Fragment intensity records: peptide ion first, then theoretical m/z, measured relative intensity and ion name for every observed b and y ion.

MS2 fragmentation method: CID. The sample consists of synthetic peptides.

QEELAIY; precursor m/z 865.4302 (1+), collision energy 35
258.108 | 2 = b2+
387.151 | 4 = b3+
500.235 | 8 = b4+
571.272 | 37 = b5+
608.329 | 2 = y5+
684.356 | 100 = b6+

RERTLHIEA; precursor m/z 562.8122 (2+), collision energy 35
286.151 | 10 = b2+
332.182 | 2 = y3+
397.225 | 25 = b6++
442.252 | 4 = b3+
453.767 | 24 = b7++
469.241 | 5 = y4+
484.762 | 4 = y8++
518.288 | 100 = b8++
543.300 | 3 = b4+
582.325 | 2 = y5+
656.384 | 3 = b5+
683.372 | 2 = y6+
793.443 | 2 = b6+
839.473 | 11 = y7+
968.516 | 3 = y8+

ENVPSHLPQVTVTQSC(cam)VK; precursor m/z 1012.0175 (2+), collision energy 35
406.212 | 2 = y3+
493.244 | 7 = y4+
621.302 | 4 = y5+
664.305 | 5 = b6+
680.369 | 6 = y12++
722.350 | 15 = y6+
748.898 | 2 = y13++
777.389 | 37 = b7+
821.419 | 4 = y7+
840.941 | 60 = y15++
889.431 | 2 = b16++
890.475 | 7 = y16++
922.466 | 11 = y8+
938.965 | 2 = b17++
947.496 | 7 = y17++
1021.535 | 5 = y9+
1101.569 | 5 = b10+
1202.616 | 2 = b11+
1246.646 | 100 = y11+
1301.685 | 5 = b12+
1359.730 | 12 = y12+
1402.733 | 2 = b13+
1496.789 | 3 = y13+
1530.791 | 2 = b14+
1583.821 | 2 = y14+
1680.874 | 2 = y15+

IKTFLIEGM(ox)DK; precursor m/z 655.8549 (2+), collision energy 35
242.186 | 17 = b2+
262.140 | 4 = y2+
343.234 | 5 = b3+
409.175 | 1 = y3+
466.197 | 20 = y4+
490.302 | 3 = b4+
535.265 | 2 = y9++
582.802 | 3 = b10++
595.239 | 24 = y5+
599.313 | 22 = y10++
603.386 | 14 = b5+
708.323 | 32 = y6+
716.471 | 15 = b6+
821.407 | 18 = y7+
845.513 | 14 = b7+
968.476 | 34 = y8+
1049.570 | 3 = b9+
1069.523 | 100 = y9+
1164.597 | 6 = b10+
1197.618 | 2 = y10+

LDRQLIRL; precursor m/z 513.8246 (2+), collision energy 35
313.685 | 2 = b5++
385.219 | 24 = b3+
399.769 | 6 = y6++
401.287 | 11 = y3+
448.277 | 10 = b7++
457.283 | 100 = y7++
626.362 | 5 = b5+
642.430 | 21 = y5+
739.446 | 7 = b6+

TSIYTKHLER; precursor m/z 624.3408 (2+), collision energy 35
189.087 | 2 = b2+
302.171 | 5 = b3+
304.162 | 7 = y2+
341.703 | 2 = y5++
392.227 | 3 = y6++
417.246 | 17 = y3+
465.234 | 9 = b4+
473.759 | 35 = y7++
530.301 | 57 = y8++
537.285 | 2 = b9++
554.305 | 100 = y4+
566.282 | 7 = b5+
573.817 | 15 = y9++
682.399 | 31 = y5+
694.377 | 5 = b6+
783.447 | 54 = y6+
944.520 | 7 = b8+
946.510 | 45 = y7+
1059.595 | 6 = y8+
1073.563 | 15 = b9+

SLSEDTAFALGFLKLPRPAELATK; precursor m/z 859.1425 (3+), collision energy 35
288.155 | 1 = b3+
417.198 | 1 = b4+
432.282 | 3 = y4+
491.788 | 2 = y9++
532.225 | 3 = b5+
548.330 | 14 = y10++
561.324 | 1 = y5+
612.377 | 3 = y11++
633.273 | 6 = b6+
668.919 | 7 = y12++
704.310 | 6 = b7+
729.414 | 5 = y7+
740.888 | 1 = b14++
742.453 | 8 = y13++
770.964 | 45 = y14++
797.430 | 3 = b15++
827.506 | 26 = y15++
845.956 | 5 = b16++
863.025 | 2 = y16++
922.415 | 5 = b9+
924.007 | 3 = b17++
936.559 | 69 = y17++
972.077 | 44 = y18++
982.568 | 10 = y9+
1008.052 | 2 = b19++
1022.601 | 44 = y19++
1035.499 | 3 = b10+
1072.573 | 9 = b20++
1080.115 | 48 = y20++
1092.521 | 1 = b11+
1095.652 | 7 = y10+
1129.115 | 2 = b21++
1144.636 | 25 = y21++
1164.634 | 9 = b22++
1188.152 | 100 = y22++
1215.157 | 9 = b23++
1223.747 | 6 = y11+
1239.589 | 2 = b12+

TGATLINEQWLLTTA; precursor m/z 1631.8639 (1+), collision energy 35
557.329 | 4 = b6+
671.372 | 7 = b7+
704.398 | 3 = y6+
800.415 | 4 = b8+
832.456 | 3 = y7+
928.473 | 5 = b9+
961.499 | 1 = y8+
1075.542 | 6 = y9+
1114.553 | 33 = b10+
1188.626 | 2 = y10+
1227.637 | 57 = b11+
1301.710 | 2 = y11+
1340.721 | 100 = b12+
1441.769 | 64 = b13+
1473.795 | 2 = y13+
1530.816 | 2 = y14+
1542.816 | 36 = b14+

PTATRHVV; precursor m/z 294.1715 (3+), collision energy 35
118.086 | 8 = y1+
199.108 | 3 = b2+
217.155 | 100 = y2+
255.661 | 3 = y4++
264.150 | 2 = b5++
332.680 | 64 = b6++
341.703 | 17 = y6++
382.214 | 49 = b7++
392.227 | 41 = y7++

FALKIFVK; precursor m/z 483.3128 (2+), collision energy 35
147.113 | 8 = y1+
219.113 | 34 = b2+
246.181 | 6 = y2+
287.192 | 5 = b5++
317.718 | 1 = y5++
332.197 | 7 = b3+
360.726 | 2 = b6++
374.260 | 45 = y6++
393.250 | 15 = y3+
409.779 | 52 = y7++
460.292 | 7 = b4+
506.334 | 38 = y4+
573.376 | 11 = b5+
634.429 | 49 = y5+
720.444 | 15 = b6+
747.513 | 100 = y6+
818.550 | 12 = y7+
819.513 | 63 = b7+

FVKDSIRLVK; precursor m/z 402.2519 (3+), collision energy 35
147.113 | 5 = y1+
246.181 | 1 = y2+
247.144 | 10 = b2+
289.153 | 1 = b5++
314.729 | 3 = y5++
345.695 | 6 = b6++
358.245 | 33 = y6++
359.265 | 6 = y3+
375.239 | 5 = b3+
415.758 | 15 = y7++
423.745 | 3 = b7++
480.287 | 100 = b8++
490.266 | 11 = b4+
515.366 | 16 = y4+
529.340 | 34 = y9++
628.450 | 1 = y5+
715.482 | 2 = y6+
830.509 | 5 = y7+

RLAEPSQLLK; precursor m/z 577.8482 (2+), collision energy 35
260.197 | 25 = y2+
270.192 | 2 = b2+
284.166 | 2 = b5++
294.689 | 5 = y5++
327.682 | 6 = b6++
341.230 | 7 = b3+
373.281 | 15 = y3+
391.711 | 6 = b7++
448.253 | 53 = b8++
470.272 | 73 = b4+
499.798 | 3 = y9++
501.340 | 3 = y4+
504.795 | 15 = b9++
567.325 | 3 = b5+
654.357 | 8 = b6+
685.424 | 50 = y6+
782.416 | 82 = b7+
814.467 | 1 = y7+
885.504 | 5 = y8+
895.500 | 100 = b8+
998.588 | 10 = y9+
1008.584 | 88 = b9+

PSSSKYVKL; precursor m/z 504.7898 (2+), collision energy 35
185.092 | 7 = b2+
260.197 | 9 = y2+
272.124 | 1 = b3+
359.265 | 5 = y3+
375.195 | 2 = b7++
412.747 | 6 = y7++
439.243 | 100 = b8++
456.263 | 11 = y8++
487.251 | 48 = b5+
522.329 | 3 = y4+
650.424 | 6 = y5+
737.456 | 5 = y6+
749.383 | 28 = b7+
824.488 | 18 = y7+
877.478 | 3 = b8+
911.520 | 11 = y8+